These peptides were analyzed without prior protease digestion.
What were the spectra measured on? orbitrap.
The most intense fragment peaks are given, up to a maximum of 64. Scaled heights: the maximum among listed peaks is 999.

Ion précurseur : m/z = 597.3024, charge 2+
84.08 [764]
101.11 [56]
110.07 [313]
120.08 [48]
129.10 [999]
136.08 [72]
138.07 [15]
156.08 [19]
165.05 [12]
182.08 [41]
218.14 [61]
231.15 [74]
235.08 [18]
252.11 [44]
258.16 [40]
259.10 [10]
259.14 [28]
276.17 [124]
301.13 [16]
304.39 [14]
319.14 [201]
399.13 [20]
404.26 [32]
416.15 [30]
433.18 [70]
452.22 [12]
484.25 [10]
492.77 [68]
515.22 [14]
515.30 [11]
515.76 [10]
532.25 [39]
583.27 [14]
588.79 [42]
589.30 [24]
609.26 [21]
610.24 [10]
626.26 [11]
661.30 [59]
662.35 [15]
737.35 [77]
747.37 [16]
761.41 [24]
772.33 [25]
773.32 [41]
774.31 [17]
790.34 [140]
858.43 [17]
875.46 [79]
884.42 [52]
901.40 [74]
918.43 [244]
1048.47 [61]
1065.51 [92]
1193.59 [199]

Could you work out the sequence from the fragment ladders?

The 2+ precursor ion, m/z 597.3024, has neutral mass 1192.590 Da.

y series from the C-terminal end, starting value H2O + H+ (19.018):
y1 182.08: +163.06 = Y
y2 319.14: +137.06 = H
y3 433.18: +114.04 = N
y4 532.25: +99.07 = V
y5 661.30: +129.05 = E
y6 790.34: +129.04 = E
y7 918.43: +128.09 = K
y8 1065.51: +147.08 = F
From the last y ion to the intact peptide (MH+): 128.09 = K

b series, read from the N-terminus, starting from a proton (1.007):
b2 276.17: +275.16 = possibly F + K
b3 404.26: +128.09 = K
b5 662.35: +258.09 = a gap consistent with E + E
b6 761.41: +99.06 = V
b7 875.46: +114.05 = N
Last b ion to MH+ minus water: 300.13 = possibly H + Y, or N + W

Matched to KFKEEVNHY, 1192.588 Da calc.

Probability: 0.99
Labelled peaks: 84.08 imm K-NH3, 101.11 a1, 110.07 imm H, 120.08 imm F, 136.08 imm Y, 182.08 y1, 252.11 int. NH, 258.16 b2-H2O, 259.10 int. EE, 259.14 b2-NH3, 276.17 b2, 301.13 y2-H2O, 319.14 y2, 404.26 b3, 416.15 y3-NH3, 433.18 y3, 515.22 y4-NH3, 515.30 b4-H2O, 532.25 y4, 588.79 parent-NH3++, 661.30 y5, 662.35 b5, 761.41 b6, 772.33 y6-H2O, 773.32 y6-NH3, 790.34 y6, 858.43 b7-NH3, 875.46 b7, 901.40 y7-NH3, 918.43 y7, 1048.47 y8-NH3, 1065.51 y8, 1193.59 parent